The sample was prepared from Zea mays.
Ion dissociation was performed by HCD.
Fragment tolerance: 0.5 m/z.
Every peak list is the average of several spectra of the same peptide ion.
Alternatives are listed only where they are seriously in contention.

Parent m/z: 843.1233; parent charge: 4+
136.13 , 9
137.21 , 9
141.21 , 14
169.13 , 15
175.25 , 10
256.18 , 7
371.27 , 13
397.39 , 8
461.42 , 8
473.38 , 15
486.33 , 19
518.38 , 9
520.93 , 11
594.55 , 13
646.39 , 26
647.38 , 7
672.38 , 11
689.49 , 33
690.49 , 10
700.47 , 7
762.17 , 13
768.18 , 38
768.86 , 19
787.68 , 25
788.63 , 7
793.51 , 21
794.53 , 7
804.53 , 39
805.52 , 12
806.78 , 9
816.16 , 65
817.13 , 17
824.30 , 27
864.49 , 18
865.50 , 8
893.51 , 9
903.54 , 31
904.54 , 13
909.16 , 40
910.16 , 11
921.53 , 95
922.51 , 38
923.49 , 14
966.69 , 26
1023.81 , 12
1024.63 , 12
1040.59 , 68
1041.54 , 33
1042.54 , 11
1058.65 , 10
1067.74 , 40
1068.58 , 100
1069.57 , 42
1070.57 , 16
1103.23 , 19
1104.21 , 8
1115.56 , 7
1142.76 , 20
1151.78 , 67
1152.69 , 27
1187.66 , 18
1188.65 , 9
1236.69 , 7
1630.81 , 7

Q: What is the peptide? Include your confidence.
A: {"RTMEQFAGFPASDDGEGPSSDFHVDSEGLQR": "99%"}

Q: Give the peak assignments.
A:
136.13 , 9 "?"
137.21 , 9 "?"
141.21 , 14 "?"
169.13 , 15 "?"
175.25 , 10 "y1"
256.18 , 7 "?"
371.27 , 13 "b3-H2O"
397.39 , 8 "b6^2+"
461.42 , 8 "b8^2+"
473.38 , 15 "y4"
486.33 , 19 "?"
518.38 , 9 "b4"
520.93 , 11 "y9^2+"
594.55 , 13 "y10^2+"
646.39 , 26 "b5"
647.38 , 7 "b5 isotope"
672.38 , 11 "y6-NH3"
689.49 , 33 "y6"
690.49 , 10 "y6 isotope"
700.47 , 7 "?"
762.17 , 13 "?"
768.18 , 38 "y22^3+"
768.86 , 19 "?"
787.68 , 25 "y14^2+"
788.63 , 7 "?"
793.51 , 21 "b6"
794.53 , 7 "b6 isotope"
804.53 , 39 "y7"
805.52 , 12 "y7 isotope"
806.78 , 9 "?"
816.16 , 65 "y15^2+"
817.13 , 17 "?"
824.30 , 27 "?"
864.49 , 18 "b7"
865.50 , 8 "b7 isotope"
893.51 , 9 "a8"
903.54 , 31 "y8"
904.54 , 13 "y8 isotope"
909.16 , 40 "y17^2+"
910.16 , 11 "?"
921.53 , 95 "b8"
922.51 , 38 "b8 isotope"
923.49 , 14 "?"
966.69 , 26 "y18^2+"
1023.81 , 12 "?"
1024.63 , 12 "?"
1040.59 , 68 "y9"
1041.54 , 33 "y9 isotope"
1042.54 , 11 "?"
1058.65 , 10 "y20-H2O^2+"
1067.74 , 40 "y20^2+"
1068.58 , 100 "b9"
1069.57 , 42 "b9 isotope"
1070.57 , 16 "?"
1103.23 , 19 "y21^2+"
1104.21 , 8 "?"
1115.56 , 7 "?"
1142.76 , 20 "y22-H2O^2+"
1151.78 , 67 "y22^2+"
1152.69 , 27 "?"
1187.66 , 18 "y10"
1188.65 , 9 "y10 isotope"
1236.69 , 7 "b11"
1630.81 , 7 "y15"